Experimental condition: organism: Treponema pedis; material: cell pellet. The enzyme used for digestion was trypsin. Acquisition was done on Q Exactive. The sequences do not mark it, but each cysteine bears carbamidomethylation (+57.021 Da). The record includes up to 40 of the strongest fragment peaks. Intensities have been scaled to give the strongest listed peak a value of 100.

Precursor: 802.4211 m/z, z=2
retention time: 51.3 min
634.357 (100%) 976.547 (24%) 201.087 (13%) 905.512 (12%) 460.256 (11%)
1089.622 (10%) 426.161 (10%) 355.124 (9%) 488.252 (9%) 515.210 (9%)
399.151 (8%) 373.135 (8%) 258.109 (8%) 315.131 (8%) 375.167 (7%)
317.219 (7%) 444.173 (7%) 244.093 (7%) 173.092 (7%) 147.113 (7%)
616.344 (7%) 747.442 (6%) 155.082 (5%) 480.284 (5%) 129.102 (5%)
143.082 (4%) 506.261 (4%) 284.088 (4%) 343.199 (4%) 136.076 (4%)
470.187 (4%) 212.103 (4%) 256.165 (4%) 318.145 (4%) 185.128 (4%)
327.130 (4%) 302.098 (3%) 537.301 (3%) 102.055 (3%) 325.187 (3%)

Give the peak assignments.
102.055 = E immonium | 129.102 = y1-H2O | 136.076 = Y immonium | 143.082 = internal AA | 147.113 = y1 | 155.082 = internal PG | 173.092 = a2 | 185.128 = internal AI | 201.087 = b2 | 244.093 = internal GDA | 256.165 = internal AAI | 258.109 = b3 | 284.088 = internal EGD-H2O | 302.098 = internal EGD | 315.131 = internal GDAA | 317.219 = y3 | 318.145 = internal PGY | 343.199 = internal AIAS | 355.124 = b4-H2O | 373.135 = b4 | 375.167 = internal PGYG | 426.161 = b5-H2O | 444.173 = b5 | 480.284 = y4 | 488.252 = internal PGYGL | 515.210 = b6 | 537.301 = y5 | 634.357 = y6 | 747.442 = y7 | 905.512 = y9 | 976.547 = y10 | 1089.622 = y11

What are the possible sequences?
AEGDAAIASAIPGYGLK (confident, 99%)

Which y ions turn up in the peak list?
y1, y3, y4, y5, y6, y7, y9, y10 and y11.

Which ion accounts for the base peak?
It is y6 at m/z 634.357: the last 6 residues (PGYGLK), charge 1+.

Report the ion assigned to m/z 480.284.
You are looking at y4 at m/z 480.284, which corresponds to the last 4 residues (YGLK), charge 1+.